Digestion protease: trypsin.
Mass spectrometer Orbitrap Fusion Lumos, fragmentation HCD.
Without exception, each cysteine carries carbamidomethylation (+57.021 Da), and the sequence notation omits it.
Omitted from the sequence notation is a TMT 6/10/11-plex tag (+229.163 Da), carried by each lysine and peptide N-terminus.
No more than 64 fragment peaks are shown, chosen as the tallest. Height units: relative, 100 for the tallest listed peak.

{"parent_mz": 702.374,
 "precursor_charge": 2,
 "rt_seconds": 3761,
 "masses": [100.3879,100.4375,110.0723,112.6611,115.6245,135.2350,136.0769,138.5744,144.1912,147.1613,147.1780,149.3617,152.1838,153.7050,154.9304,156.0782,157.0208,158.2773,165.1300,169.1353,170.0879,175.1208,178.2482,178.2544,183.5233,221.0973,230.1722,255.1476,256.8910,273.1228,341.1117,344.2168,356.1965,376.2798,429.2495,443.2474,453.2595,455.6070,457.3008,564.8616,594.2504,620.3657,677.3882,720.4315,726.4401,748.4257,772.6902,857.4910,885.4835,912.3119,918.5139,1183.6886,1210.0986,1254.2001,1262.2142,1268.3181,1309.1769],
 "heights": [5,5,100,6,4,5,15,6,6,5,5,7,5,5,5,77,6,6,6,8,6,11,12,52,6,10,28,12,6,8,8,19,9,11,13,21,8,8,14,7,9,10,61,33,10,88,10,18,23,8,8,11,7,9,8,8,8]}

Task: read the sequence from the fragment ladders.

Taking the precursor at m/z 702.374 with its charge of 2+, we get a neutral mass of 1402.733 Da.

Here is the y series, read from the C-terminus and starting from water plus a proton (19.018):
y1 156.0782: +137.0604 = H
y2 255.1476: +99.0694 = V
y3 356.1965: +101.0489 = T
From the final y ion to the full peptide (MH+): 1047.54 = an unread stretch

The b-ion series, read from the N-terminus, with a start of 1.007 (one proton):
b1 344.2168: +343.2095 = N with the terminal +229.16
b2 457.3008: +113.0840 = L/I
b3 620.3657: +163.0649 = Y
b4 677.3882: +57.0225 = G
b5 748.4257: +71.0375 = A
b6 885.4835: +137.0578 = H

Joining the ladders at b 885.4835 and y 356.1965: 163.07 = Y

Matched peptide: NLYGAHYTVH. Calculated mass: 1402.720 Da. Note that the steps do not separate L from I.

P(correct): 99%
Ions assigned: 110.0723 [H immonium] | 136.0769 [Y immonium] | 156.0782 [y1+] | 230.1722 [cleaved tag] | 255.1476 [y2+] | 344.2168 [b1+] | 356.1965 [y3+] | 443.2474 [b6++] | 457.3008 [b2+] | 620.3657 [b3+] | 677.3882 [b4+] | 720.4315 [a5+] | 748.4257 [b5+] | 857.4910 [a6+] | 885.4835 [b6+]